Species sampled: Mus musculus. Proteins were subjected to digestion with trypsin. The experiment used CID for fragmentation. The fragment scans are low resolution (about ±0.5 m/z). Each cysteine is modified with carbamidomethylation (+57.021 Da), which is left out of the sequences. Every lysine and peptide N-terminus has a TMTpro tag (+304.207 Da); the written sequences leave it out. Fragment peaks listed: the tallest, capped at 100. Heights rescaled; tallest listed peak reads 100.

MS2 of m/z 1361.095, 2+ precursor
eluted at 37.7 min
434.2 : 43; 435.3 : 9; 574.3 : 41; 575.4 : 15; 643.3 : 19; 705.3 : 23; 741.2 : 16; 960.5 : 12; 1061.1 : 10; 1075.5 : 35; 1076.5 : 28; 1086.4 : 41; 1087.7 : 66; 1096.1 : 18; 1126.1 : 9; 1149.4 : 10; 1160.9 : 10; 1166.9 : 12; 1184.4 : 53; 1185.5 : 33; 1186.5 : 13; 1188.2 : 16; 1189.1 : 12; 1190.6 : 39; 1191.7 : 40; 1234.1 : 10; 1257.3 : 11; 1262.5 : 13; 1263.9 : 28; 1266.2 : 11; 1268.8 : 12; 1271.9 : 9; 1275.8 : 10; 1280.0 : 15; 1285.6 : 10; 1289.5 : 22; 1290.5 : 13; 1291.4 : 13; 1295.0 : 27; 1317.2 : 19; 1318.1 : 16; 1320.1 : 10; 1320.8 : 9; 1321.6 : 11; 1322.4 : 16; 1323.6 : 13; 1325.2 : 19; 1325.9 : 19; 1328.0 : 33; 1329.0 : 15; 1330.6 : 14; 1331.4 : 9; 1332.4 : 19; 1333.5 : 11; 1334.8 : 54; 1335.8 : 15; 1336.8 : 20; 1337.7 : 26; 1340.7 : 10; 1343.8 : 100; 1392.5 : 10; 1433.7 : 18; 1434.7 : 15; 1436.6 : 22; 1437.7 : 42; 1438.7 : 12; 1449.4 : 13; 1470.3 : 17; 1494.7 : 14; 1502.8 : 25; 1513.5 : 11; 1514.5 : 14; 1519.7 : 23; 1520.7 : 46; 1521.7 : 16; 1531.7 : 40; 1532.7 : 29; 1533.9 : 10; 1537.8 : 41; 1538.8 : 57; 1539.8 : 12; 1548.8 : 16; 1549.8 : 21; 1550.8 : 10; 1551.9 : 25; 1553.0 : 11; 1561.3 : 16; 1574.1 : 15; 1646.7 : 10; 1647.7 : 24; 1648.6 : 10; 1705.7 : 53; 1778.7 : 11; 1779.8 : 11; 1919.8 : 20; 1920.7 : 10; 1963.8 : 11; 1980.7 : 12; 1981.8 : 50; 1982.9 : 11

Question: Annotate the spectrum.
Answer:
m/z 574.3: y5
m/z 741.2: y6 +S[+79.9663]
m/z 1184.4: y11
m/z 1285.6: y12 +T
m/z 1531.7: y14 +VF
m/z 1646.7: y15 +D
m/z 1919.8: y18 +GTD
m/z 1096.1: y21^2+ +SSP
m/z 434.2: b1 +E
m/z 705.3: b4 +PSS
m/z 960.5: b7 +PGT
m/z 1075.5: b8 +D
m/z 1190.6: b9 +D
m/z 1289.5: b10 +V
m/z 1436.6: b11 +F
m/z 1537.8: b12 +T
m/z 1778.7: b15 +PGS
m/z 643.3: y6-98
m/z 1086.4: y11-98
m/z 1433.7: y14-98
m/z 1519.7: b12-18
m/z 435.3: b1 13C
m/z 575.4: y5 13C
m/z 1076.5: b8 13C
m/z 1185.5: y11 13C
m/z 1290.5: b10 13C
m/z 1434.7: y14-98 13C
m/z 1532.7: y14 13C
m/z 1779.8: b15 13C
m/z 1920.7: y18 13C

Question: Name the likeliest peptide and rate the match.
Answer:
1) EPSSPGTDDVFTPGSSDS[+79.9663]PSSQR (fairly high)

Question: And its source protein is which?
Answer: Sodium/hydrogen exchanger 1 (Slc9a1, Q61165), residues 773 to 795.

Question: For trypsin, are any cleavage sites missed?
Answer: No.